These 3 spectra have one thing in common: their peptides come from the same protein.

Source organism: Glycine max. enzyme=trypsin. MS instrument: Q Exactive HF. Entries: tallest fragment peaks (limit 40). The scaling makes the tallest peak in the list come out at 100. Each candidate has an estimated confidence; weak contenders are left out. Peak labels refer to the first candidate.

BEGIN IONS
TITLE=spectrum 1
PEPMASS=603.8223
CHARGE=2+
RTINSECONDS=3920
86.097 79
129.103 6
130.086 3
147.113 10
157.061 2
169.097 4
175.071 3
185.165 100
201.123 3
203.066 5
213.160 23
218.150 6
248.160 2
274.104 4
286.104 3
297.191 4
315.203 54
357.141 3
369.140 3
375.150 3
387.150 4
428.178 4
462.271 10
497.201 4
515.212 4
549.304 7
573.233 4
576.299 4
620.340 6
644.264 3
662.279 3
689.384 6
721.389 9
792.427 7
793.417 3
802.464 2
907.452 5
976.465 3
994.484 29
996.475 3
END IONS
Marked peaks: y1+ 147.113; y2+ 218.150; y3+ 315.203; y4+ 462.271; y5+ 549.304; y6+ 620.340; y7+ 721.389; y8+ 792.427; y9+ 907.452; y10+ 994.484; b2+ 213.160; y1-H2O+ 129.103; y1-NH3+ 130.086; y2-NH3+ 201.123; y3-H2O+ 297.191; y10-H2O+ 976.465; a2+ 185.165; int PA 169.097; int SD-CO 175.071; int SD 203.066; int SDA 274.104; int SDAT 375.150; L/I immonium 86.097
Sequences that fit:
  VISDATASFPAK [0.99]

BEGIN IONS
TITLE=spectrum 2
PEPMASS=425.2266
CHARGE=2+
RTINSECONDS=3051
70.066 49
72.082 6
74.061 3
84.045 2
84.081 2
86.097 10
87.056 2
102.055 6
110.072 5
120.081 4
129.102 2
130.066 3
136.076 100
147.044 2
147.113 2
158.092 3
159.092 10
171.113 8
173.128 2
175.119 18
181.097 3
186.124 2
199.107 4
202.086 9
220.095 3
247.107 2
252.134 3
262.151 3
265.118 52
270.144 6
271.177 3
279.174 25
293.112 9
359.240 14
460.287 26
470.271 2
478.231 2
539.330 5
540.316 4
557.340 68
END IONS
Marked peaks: y1+ 175.119; y3+ 359.240; y4+ 460.287; y5+ 557.340; y5++ 279.174; b2+ 293.112; y1-NH3+ 158.092; y2-NH3+ 271.177; y5-H2O+ 539.330; y5-NH3+ 540.316; a2+ 265.118; int PT-CO 171.113; int PT-H2O 181.097; int PT 199.107; int PTA-H2O 252.134; int PTA 270.144; P immonium 70.066; T immonium 74.061; E-H2O immonium 84.045; L/I immonium 86.097; E immonium 102.055; Y immonium 136.076
Sequences that fit:
  YEPTALR [0.99]

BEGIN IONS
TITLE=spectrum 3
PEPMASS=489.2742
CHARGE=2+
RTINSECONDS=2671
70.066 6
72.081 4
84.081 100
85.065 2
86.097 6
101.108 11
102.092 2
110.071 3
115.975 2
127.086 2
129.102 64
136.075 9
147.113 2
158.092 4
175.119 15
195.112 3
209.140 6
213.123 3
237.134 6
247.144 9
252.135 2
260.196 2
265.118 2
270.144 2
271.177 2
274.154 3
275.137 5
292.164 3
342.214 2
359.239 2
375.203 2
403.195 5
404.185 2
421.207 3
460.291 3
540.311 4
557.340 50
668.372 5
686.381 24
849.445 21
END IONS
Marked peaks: y1+ 175.119; y3+ 359.239; y4+ 460.291; y5+ 557.340; y6+ 686.381; y7+ 849.445; b2+ 292.164; b3+ 421.207; y1-NH3+ 158.092; y2-NH3+ 271.177; y3-NH3+ 342.214; y5-NH3+ 540.311; y6-H2O+ 668.372; b2-H2O+ 274.154; b2-NH3+ 275.137; b3-H2O+ 403.195; b3-NH3+ 404.185; a1+ 101.108; int PTA-H2O 252.135; int PTA 270.144; P immonium 70.066; K-NH3 immonium 84.081; L/I immonium 86.097; Y immonium 136.075
Sequences that fit:
  KYEPTALR [0.99]

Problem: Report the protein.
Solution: RuBisCO-associated protein (P39657).

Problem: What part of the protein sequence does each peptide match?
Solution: KYEPTALR (69-76), YEPTALR (70-76), VISDATASFPAK (260-271).

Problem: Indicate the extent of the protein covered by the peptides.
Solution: 7% of the sequence (20 out of 283 residues).